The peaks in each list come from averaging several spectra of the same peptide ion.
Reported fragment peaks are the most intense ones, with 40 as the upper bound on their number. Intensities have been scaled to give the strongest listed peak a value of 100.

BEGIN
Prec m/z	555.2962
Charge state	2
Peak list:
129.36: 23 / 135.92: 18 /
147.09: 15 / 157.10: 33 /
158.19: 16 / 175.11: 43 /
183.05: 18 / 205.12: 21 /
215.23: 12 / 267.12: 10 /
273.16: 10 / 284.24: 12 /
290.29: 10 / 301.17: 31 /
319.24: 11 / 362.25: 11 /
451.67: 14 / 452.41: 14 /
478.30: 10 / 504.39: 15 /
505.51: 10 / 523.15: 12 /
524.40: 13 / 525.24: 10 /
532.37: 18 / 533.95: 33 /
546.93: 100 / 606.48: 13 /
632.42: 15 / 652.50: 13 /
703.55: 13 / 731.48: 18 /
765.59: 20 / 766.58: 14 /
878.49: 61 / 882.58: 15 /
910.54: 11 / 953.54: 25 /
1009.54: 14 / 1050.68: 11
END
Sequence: RAFEQVFGR, 99%
Calculated mass: 1108.5778 Da; Explained intensity: 35%; Bonds covered: 7 of 8; Residues whose order the peaks leave open: F3-E4
Peak assignments: 157.10 is y1-H2O, 175.11 is y1, 215.23 is y2-NH3, 362.25 is y3-NH3, 478.30 is y4, 504.39 is b4, 606.48 is y5, 632.42 is b5, 731.48 is b6, 878.49 is b7, 882.58 is y7, 953.54 is y8

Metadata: The sample was prepared from Zea mays. The technique used to fragment the peptides was HCD. The fragment scans are low resolution (about ±0.5 m/z).